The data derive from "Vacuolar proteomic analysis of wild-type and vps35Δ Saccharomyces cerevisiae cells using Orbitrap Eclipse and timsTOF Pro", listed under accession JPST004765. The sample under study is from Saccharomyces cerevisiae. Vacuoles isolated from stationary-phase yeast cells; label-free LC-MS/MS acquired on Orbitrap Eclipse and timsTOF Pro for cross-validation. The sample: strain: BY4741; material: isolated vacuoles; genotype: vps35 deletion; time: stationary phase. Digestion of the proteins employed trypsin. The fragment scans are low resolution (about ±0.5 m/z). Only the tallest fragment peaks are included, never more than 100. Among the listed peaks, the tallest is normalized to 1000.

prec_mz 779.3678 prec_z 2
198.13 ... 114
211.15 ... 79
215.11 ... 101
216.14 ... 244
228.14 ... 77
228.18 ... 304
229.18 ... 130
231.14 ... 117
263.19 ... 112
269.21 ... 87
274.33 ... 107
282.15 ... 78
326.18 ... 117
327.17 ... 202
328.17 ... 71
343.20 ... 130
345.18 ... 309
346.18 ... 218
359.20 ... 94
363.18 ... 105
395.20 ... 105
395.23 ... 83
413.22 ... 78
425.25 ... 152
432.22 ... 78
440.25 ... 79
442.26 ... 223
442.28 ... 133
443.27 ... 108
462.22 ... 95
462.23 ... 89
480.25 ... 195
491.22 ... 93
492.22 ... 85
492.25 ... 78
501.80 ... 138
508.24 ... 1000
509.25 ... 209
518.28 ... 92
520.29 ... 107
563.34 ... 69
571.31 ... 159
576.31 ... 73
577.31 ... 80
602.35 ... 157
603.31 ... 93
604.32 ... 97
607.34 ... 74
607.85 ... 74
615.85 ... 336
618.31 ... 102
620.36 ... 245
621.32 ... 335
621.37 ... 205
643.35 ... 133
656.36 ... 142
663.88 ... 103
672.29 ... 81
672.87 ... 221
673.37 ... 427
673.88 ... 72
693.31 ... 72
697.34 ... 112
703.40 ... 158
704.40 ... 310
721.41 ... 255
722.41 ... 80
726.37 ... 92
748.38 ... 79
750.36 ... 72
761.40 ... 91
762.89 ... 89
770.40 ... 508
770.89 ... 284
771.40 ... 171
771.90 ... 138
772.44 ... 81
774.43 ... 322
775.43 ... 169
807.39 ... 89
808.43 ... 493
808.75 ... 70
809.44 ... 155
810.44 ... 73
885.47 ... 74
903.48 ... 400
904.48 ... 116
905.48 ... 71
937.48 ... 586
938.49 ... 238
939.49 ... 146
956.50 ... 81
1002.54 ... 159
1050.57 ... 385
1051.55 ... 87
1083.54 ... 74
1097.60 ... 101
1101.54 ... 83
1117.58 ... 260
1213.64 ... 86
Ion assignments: 198.13 is b2-18, 216.14 is b2, 327.17 is b3-18, 345.18 is b3, 480.25 is a4, 491.22 is b4-17, 508.24 is b4, 509.25 is b4 isotope, 563.34 is y5, 602.35 is y6-18, 604.32 is b5-17, 607.34 is y11^2, 620.36 is y6, 621.32 is b5, 703.40 is y7-18, 704.40 is y7-17, 721.41 is y7, 750.36 is b6, 770.40 is parent-18^2, 808.43 is y8, 937.48 is y9, 1050.57 is y10, 1051.55 is y10 isotope, 1213.64 is y11
Top hit: NTEYIESTGSTIDK
P(correct): 0.98
Not ruled out: none found
Molecular formula: C65H104N16O28
Intensity explained: 39%
Bond coverage: 8 of 13
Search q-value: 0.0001